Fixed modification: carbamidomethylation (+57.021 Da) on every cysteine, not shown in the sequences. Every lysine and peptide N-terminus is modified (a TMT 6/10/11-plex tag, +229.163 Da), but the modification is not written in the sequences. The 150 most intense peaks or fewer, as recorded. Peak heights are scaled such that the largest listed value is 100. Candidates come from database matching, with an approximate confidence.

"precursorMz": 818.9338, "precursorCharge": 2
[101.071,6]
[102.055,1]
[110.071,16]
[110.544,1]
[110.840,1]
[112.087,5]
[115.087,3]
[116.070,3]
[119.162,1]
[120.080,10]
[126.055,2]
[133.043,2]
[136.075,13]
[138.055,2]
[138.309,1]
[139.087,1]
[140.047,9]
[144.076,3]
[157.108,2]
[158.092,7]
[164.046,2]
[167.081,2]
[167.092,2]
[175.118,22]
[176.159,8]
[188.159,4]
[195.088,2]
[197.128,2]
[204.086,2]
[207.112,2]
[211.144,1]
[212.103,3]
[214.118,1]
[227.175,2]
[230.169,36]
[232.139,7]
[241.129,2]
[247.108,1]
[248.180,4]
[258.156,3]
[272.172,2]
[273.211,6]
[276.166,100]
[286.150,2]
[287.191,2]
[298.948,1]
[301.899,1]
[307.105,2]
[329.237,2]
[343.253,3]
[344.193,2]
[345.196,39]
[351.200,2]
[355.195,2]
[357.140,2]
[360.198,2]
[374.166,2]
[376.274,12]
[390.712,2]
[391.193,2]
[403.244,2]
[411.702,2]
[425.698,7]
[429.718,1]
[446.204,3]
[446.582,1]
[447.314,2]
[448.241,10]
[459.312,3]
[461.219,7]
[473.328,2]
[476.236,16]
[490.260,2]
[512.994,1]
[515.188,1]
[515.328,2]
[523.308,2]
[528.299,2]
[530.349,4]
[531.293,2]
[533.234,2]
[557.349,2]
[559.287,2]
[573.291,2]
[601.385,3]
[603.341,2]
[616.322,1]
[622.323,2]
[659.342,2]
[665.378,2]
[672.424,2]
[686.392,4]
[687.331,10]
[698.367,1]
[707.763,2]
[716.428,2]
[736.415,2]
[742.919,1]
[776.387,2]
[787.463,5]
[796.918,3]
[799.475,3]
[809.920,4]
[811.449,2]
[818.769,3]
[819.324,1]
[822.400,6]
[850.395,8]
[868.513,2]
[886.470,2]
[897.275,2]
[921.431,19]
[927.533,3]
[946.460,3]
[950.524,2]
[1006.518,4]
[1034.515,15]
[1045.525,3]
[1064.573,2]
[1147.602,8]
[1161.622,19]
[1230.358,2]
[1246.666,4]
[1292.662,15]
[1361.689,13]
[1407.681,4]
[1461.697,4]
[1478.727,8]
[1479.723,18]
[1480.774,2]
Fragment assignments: 175.118 (y1 +R) | 276.166 (y2 +T) | 391.193 (y3 +D) | 490.260 (y4 +V) | 603.341 (y5 +L) | 716.428 (y6 +L) | 787.463 (y7 +A) | 950.524 (y8 +Y) | 1064.573 (y9 +N) | 1161.622 (y10 +P) | 1292.662 (y11 +M) | 345.196 (b1 +D) | 476.236 (b2 +M) | 573.291 (b3 +P) | 687.331 (b4 +N) | 850.395 (b5 +Y) | 921.431 (b6 +A) | 1034.515 (b7 +L) | 1147.602 (b8 +L) | 1246.666 (b9 +V) | 1361.689 (b10 +D) | 157.108 (y1-H2O) | 158.092 (y1-NH3) | 258.156 (y2-H2O) | 374.166 (y3-NH3) | 448.241 (a2) | 822.400 (a5) | 1006.518 (a7) | 809.920 (p-H2O++) | 212.103 (PN internal) | 227.175 (LL internal) | 446.204 (PNYA internal) | 559.287 (PNYAL internal) | 112.087 (imm(R-NH3)) | 136.075 (imm(Y)) | 230.169 (intact tag)
Top candidate: DMPNYALLVDTR
Confidence: almost certain, 99%
Theoretical neutral mass: 1635.8493 Da | Precursor mass error: +2.3 ppm | Explained intensity: 59% | From protein: Hemimethylated DNA-binding domain-containing protein (NEMVEDRAFT_v1g16006, A7SR13) | Residues: 140-151

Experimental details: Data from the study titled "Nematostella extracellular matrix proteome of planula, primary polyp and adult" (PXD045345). The material is from Nematostella vectensis. Proteolysis: trypsin. The spectra were recorded on Q Exactive.